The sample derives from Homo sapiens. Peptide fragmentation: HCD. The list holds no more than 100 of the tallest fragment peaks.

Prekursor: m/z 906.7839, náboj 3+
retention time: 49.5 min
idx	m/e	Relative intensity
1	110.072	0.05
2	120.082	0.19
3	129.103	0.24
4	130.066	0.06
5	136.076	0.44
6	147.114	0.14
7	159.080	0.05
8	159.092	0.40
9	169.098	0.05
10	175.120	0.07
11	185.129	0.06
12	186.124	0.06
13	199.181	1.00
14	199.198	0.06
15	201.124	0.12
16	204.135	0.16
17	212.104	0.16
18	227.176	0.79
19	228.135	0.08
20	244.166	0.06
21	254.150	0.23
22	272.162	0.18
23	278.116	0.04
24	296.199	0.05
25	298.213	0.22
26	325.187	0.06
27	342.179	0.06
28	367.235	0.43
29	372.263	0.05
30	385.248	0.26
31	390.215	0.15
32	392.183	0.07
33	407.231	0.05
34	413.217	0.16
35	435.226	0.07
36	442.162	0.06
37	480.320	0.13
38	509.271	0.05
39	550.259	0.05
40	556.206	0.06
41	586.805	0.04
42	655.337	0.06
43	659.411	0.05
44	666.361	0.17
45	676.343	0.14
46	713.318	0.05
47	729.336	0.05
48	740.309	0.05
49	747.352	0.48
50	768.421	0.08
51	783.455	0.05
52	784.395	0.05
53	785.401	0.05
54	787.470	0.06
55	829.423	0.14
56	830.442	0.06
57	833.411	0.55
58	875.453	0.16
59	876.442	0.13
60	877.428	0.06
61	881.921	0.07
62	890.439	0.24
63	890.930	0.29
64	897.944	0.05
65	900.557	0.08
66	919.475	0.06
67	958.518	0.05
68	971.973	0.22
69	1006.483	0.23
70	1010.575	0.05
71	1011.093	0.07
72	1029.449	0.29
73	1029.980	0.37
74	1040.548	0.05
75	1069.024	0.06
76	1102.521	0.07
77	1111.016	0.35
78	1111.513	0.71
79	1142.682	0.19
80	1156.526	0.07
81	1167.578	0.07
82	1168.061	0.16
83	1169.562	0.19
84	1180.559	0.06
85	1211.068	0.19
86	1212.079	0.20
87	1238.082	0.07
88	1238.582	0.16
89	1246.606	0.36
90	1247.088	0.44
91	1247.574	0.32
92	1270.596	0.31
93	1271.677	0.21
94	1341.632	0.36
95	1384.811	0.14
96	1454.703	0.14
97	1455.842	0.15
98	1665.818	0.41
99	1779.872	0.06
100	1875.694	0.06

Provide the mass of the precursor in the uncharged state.
With 1.00728 as the proton mass, (m/z − 1.00728) × 3 = 2717.330 Da.

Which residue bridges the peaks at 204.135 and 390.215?
The difference is 186.080, which corresponds to tryptophan (W), residue mass 186.079.

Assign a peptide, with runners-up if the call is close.
IIASLYDYNPNLATYMKPEMWGK
Confidence: 0.99

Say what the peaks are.
199.181 is a2; 227.176 is b2; 1111.513 is y18^2+ isotope; 833.411 is y14^2+; 747.352 is y6; 136.076 is Y immonium; 367.235 is b4-18; 1665.818 is y14; 159.092 is W immonium; 1341.632 is y11; 1246.606 is y21^2+; 1111.016 is y18^2+; 1247.574 is b11-17; 1270.596 is y10; 385.248 is b4; 129.103 is y1-18; 890.439 is y15^2+; 1006.483 is y8; 254.150 is int. IAS-18; 298.213 is b3; 971.973 is y16^2+; 1211.068 is y20^2+; 1169.562 is y9; 272.162 is int. IAS; 875.453 is y7; 1238.582 is y21-17^2+ isotope; 212.104 is int. NP; 204.135 is y2; 390.215 is y3; 147.114 is y1; 1454.703 is y12; 480.320 is b5-18; 201.124 is int. SL; 228.135 is int. NL; 881.921 is y15-17^2+; 1238.082 is y21-17^2+; 435.226 is int. ASLY; 392.183 is int. LYD; 185.129 is int. IA; 1779.872 is y15; 442.162 is int. YDY; 186.124 is y2-18; 325.187 is int. PNL; 556.206 is int. YDYN; 729.336 is y6-18; 278.116 is int. YN

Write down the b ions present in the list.
b2, b3 and b4.

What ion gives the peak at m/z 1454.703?
m/z 1454.703 represents y12, namely the last 12 residues (LATYMKPEMWGK), charge 1+.

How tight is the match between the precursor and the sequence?
theoretical_mz=906.7817; error=+2.4 ppm.